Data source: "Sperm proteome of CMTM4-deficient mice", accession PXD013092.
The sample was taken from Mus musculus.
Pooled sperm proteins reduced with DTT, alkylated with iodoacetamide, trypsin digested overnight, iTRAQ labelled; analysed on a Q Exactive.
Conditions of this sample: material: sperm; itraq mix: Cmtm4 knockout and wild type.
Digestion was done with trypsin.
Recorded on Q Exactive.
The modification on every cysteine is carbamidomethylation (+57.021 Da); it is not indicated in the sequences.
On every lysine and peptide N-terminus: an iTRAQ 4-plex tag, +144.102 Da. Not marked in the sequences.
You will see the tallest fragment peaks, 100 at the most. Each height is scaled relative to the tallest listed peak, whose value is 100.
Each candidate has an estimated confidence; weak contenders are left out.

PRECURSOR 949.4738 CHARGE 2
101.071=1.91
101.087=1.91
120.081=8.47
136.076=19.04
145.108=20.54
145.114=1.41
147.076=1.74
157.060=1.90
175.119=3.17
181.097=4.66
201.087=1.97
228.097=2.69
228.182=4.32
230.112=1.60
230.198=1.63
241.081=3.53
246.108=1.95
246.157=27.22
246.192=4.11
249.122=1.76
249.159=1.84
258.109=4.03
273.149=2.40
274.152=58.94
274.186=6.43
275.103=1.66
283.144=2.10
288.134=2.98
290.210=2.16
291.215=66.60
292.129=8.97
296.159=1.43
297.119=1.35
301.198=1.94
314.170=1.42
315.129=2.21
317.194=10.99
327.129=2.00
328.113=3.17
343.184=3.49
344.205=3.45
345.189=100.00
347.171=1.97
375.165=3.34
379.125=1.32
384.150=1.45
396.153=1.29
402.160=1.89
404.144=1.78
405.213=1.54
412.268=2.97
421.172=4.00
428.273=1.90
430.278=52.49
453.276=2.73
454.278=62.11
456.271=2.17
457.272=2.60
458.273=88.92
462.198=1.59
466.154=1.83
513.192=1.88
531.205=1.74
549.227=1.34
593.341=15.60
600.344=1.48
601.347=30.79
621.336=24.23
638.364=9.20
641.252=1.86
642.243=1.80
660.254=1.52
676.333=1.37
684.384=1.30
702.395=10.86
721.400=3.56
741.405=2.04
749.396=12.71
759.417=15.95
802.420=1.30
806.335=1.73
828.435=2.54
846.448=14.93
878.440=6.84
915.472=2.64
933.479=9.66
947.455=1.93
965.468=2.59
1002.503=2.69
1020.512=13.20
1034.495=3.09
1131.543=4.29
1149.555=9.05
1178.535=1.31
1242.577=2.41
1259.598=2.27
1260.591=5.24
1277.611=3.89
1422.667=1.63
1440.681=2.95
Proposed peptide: EALYQESSSGTFYK - confident
Mods: only the fixed ones; Matched intensity: 86%; Backbone bonds with an ion: 13 of 13; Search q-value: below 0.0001; Order taken from the database: none
Labelled peaks:
* 101.071 = Q immonium
* 120.081 = F immonium
* 136.076 = Y immonium
* 145.108 = whole tag
* 228.097 = int SGT-H2O
* 230.112 = int QE-CO
* 246.108 = int SGT
* 246.157 = a1
* 249.122 = int TF
* 258.109 = int QE
* 274.152 = b1
* 274.186 = y1-NH3
* 291.215 = y1
* 292.129 = int YQ
* 317.194 = a2
* 345.189 = b2
* 405.213 = int LYQ
* 421.172 = int YQE
* 430.278 = a3
* 454.278 = y2
* 458.273 = b3
* 593.341 = a4
* 601.347 = y3
* 621.336 = b4
* 684.384 = y4-H2O
* 702.395 = y4
* 721.400 = a5
* 741.405 = y5-H2O
* 749.396 = b5
* 759.417 = y5
* 828.435 = y6-H2O
* 846.448 = y6
* 878.440 = b6
* 915.472 = y7-H2O
* 933.479 = y7
* 947.455 = b7-H2O
* 965.468 = b7
* 1002.503 = y8-H2O
* 1020.512 = y8
* 1034.495 = b8-H2O
* 1131.543 = y9-H2O
* 1149.555 = y9
* 1178.535 = b10-H2O
* 1259.598 = y10-H2O
* 1260.591 = y10-NH3
* 1277.611 = y10
* 1422.667 = y11-H2O
* 1440.681 = y11